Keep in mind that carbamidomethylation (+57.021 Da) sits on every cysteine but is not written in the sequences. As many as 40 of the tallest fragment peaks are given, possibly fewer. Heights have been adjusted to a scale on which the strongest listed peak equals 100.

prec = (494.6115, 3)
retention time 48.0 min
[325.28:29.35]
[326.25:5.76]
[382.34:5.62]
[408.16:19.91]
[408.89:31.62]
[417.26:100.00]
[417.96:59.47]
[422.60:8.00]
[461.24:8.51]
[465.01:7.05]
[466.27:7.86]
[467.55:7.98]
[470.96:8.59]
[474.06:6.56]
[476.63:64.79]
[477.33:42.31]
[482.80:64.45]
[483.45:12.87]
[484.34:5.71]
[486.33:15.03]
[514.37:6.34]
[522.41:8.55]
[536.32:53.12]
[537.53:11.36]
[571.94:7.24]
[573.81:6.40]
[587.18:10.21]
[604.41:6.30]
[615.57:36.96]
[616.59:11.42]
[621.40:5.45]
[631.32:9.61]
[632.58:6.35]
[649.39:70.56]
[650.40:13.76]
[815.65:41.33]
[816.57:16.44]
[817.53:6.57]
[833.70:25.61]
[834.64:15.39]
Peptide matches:
1. FSSDVLPTLLVYK: 90%
Mods: none
Calculated mass: 1480.8177 Da
Precursor error: -3.4 ppm
Explained intensity: 40%
Bond coverage: 4 of 12
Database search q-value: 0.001
Organism: Rattus norvegicus
Stretches of unproven order: F1-V5, P7-L9, L10-V11, Y12-K13
Fragment annotation:
| m/z | ion |
|---|---|
| 325.28 | b6^2 |
| 417.26 | y7^2 |
| 465.01 | y8-18^2 |
| 474.06 | y8^2 |
| 514.37 | y9-18^2 |
| 522.41 | y4 |
| 536.32 | b5 |
| 571.94 | y10-18^2 |
| 587.18 | b11^2 |
| 649.39 | b6 |
| 650.40 | b6 13C |
| 833.70 | y7 |
| 834.64 | y7 13C |

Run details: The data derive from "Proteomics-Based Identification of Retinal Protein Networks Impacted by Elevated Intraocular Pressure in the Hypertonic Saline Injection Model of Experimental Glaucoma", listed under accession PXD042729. The sample was taken from Rattus norvegicus. The sample: strain: Brown Norway; material: retina; health: ocular hypertension; treatment: hypertonic saline episcleral vein injection; time: 3 weeks after ocular hypertension. Protease used: trypsin. Mass spectrometer: LTQ Orbitrap Velos. Fragment tolerance: 0.5 m/z.